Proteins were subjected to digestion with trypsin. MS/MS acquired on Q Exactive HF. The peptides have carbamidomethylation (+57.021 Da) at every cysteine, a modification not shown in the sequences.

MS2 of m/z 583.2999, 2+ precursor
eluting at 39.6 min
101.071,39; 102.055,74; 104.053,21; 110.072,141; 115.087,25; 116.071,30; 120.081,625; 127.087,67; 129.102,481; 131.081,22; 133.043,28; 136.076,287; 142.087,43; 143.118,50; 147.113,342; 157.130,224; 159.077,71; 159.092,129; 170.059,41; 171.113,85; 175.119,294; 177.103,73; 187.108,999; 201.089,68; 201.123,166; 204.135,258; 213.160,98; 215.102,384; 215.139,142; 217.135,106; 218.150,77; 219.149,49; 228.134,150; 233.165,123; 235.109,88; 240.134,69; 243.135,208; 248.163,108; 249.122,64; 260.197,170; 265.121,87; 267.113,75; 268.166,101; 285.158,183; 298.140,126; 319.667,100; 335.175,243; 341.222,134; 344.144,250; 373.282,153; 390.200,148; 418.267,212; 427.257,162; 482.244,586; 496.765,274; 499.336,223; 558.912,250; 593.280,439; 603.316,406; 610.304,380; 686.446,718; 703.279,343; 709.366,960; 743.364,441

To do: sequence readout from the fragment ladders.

Precursor at m/z 583.2999 and 2+, hence neutral mass 1164.585 Da.

y series | from C-terminus | start H2O + H+ (19.018):
y1 147.113: +128.095 = K
y2 204.135: +57.022 = G
y3 335.175: +131.040 = M
y4 482.244: +147.069 = F
y5 610.304: +128.060 = Q
y6 709.366: +99.062 = V
Remaining mass between the last y ion and MH+: 456.23 = residues not identified by this step

b series, read from the N-terminus, starting from a proton (1.007):
b2 215.102: +214.095 = a gap consistent with D + V
b3 344.144: +129.042 = E

The complement of y 709.366 lies 113.09 from b 344.144: L/I

Together the steps give <214.095>ELVQFMGK, with each open stretch written as its mass. Read L as L or I.

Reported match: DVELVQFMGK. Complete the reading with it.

DV weighs 214.095, for the gap of 214.095.
Total: 1164.585 Da calculated, 1164.585 Da from the precursor.

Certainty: very strong, 99%
Peak identities:
101.071: Imm-Q
102.055: Imm-E
104.053: Imm-M
120.081: Imm-F
129.102: y1-H2O
147.113: y1
187.108: a2
204.135: y2
213.160: internal LV
215.102: b2
215.139: internal EL-CO
228.134: internal VQ
243.135: internal EL
335.175: y3
344.144: b3
482.244: y4
593.280: y5-NH3
610.304: y5
709.366: y6